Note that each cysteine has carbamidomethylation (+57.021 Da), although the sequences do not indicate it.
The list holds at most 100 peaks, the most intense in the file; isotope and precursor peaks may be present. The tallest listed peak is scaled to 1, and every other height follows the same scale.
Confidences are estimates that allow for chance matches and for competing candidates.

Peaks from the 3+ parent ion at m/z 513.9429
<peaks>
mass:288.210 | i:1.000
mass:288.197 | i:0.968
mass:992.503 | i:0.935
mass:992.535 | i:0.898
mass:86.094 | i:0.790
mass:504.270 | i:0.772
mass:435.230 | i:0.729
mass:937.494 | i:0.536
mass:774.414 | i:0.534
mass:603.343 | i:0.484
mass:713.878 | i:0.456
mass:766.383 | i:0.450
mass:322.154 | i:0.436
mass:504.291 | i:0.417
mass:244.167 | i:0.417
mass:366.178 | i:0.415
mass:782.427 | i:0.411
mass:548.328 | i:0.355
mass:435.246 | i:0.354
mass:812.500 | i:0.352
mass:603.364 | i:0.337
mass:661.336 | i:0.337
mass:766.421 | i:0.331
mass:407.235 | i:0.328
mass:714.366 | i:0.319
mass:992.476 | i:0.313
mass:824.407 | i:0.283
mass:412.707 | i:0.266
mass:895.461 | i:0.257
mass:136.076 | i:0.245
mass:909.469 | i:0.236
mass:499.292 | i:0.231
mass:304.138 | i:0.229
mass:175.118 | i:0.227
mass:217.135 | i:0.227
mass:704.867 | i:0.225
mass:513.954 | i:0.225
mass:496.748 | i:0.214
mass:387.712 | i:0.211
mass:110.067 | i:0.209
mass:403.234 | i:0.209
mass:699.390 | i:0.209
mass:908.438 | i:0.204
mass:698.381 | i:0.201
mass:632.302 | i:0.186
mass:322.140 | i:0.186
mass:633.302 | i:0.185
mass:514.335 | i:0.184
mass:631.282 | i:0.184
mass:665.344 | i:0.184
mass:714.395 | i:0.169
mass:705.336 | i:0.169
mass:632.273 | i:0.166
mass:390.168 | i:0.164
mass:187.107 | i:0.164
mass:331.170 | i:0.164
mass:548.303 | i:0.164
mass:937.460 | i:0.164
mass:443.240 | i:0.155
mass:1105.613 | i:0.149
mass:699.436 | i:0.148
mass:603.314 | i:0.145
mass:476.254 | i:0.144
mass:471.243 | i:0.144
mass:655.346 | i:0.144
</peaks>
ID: IPSHLPEYVTDLR
ID confidence: 0.99
Elemental formula: C70H110N18O21; Precursor mass error: -1.6 ppm; Explained intensity: 37%; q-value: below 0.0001; Protein: Slit homolog 3 protein (SLIT3, O75094); Location: 526-538; Protein's organism: Homo sapiens; Precursor neutral mass: 1538.807 Da; Residues whose order the peaks leave open: S3-H4, D11-L12
Peak assignments:
mz,ion
992.503,y8
86.094,imm(L/I)
504.270,y4
435.230,b4
937.494,b8
774.414,b7
603.343,y5
713.878,y12++
548.328,b5
766.421,y6
895.461,y7
136.076,imm(Y)
175.118,y1
704.867,y12-H2O++
496.748,y8++
387.712,b7++
403.234,y3
665.344,y11++
390.168,int PEY

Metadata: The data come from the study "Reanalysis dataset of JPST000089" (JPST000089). Taxonomy: Homo sapiens. Experimental condition: strain: TIG-120; material: dermal fibroblast cells. Digestion: trypsin. The data come from TripleTOF 5600.